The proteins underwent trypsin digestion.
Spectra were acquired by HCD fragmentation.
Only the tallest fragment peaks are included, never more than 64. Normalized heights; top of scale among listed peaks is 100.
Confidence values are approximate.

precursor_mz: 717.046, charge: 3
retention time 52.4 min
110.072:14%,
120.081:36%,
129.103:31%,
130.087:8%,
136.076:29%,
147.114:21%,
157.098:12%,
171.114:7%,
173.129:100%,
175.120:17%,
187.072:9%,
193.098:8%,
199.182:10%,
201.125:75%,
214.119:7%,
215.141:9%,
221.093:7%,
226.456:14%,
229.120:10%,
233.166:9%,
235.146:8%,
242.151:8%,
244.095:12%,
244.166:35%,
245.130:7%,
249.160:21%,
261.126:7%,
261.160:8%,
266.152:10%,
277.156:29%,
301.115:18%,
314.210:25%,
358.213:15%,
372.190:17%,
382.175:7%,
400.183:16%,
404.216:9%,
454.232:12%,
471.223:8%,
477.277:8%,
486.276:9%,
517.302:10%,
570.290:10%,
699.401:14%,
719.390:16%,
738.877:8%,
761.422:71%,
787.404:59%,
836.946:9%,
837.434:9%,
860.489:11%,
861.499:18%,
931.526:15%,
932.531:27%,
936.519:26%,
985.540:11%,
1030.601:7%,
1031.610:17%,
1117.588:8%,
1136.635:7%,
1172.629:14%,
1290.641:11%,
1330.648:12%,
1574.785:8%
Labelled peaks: y1 (147.114); y2 (244.166); y3 (358.213); y9 (985.540); y12 (1290.641); y14^2 (738.877); y15^2 (787.404); y16^2 (836.946); b2 (201.125); b3 (314.210); b4 (477.277); y1-H2O (129.103); y1-NH3 (130.087); a2 (173.129); Imm-Y (136.076)
Putative IDs:
1. SILYVPSVSSMGKDDIVNPK	high
PTMs: none
Formula: C95H157N23O31S
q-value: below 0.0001
Neutral mass: 2148.116 Da
Stretches of unproven order: S1-I2, S7-V8, S9-M11, G12-V17